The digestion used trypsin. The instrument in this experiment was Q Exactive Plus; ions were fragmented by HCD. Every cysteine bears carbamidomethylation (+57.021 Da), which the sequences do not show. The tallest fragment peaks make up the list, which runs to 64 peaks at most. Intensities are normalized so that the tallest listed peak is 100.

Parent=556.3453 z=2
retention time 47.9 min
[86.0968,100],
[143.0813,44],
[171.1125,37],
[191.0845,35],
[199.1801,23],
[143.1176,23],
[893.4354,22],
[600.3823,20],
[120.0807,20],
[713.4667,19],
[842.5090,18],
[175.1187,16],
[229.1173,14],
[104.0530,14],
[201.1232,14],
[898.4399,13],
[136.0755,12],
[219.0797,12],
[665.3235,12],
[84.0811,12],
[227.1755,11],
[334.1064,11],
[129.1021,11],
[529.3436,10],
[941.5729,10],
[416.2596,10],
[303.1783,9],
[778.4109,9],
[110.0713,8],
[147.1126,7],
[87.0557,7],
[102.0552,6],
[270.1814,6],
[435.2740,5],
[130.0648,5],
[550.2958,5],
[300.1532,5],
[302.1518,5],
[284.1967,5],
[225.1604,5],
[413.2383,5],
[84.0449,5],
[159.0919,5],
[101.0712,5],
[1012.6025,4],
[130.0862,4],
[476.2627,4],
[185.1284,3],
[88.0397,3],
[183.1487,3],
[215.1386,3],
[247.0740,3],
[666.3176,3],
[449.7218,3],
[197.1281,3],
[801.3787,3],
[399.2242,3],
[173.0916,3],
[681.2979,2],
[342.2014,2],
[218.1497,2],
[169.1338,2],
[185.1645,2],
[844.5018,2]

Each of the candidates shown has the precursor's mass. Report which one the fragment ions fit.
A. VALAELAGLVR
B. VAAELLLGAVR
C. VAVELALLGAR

Pick C, VAVELALLGAR. Matches among the b and y ions: 5 for A, 4 for B and 12 for C.

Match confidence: 99%
What each peak is: [(84.04, "imm(E-H2O)"), (86.10, "imm(L/I)"), (102.06, "imm(E)"), (143.12, "a2"), (171.11, "b2"), (175.12, "y1"), (185.13, "internal LA"), (199.18, "internal LL-CO"), (201.12, "internal VE-CO"), (227.18, "internal LL"), (229.12, "internal VE"), (270.18, "b3"), (284.20, "internal LLG"), (300.15, "internal AVE"), (303.18, "y3"), (342.20, "internal VEL"), (399.22, "b4"), (413.24, "y8-NH3++"), (416.26, "y4"), (529.34, "y5"), (600.38, "y6"), (713.47, "y7"), (842.51, "y8"), (941.57, "y9"), (1012.60, "y10")]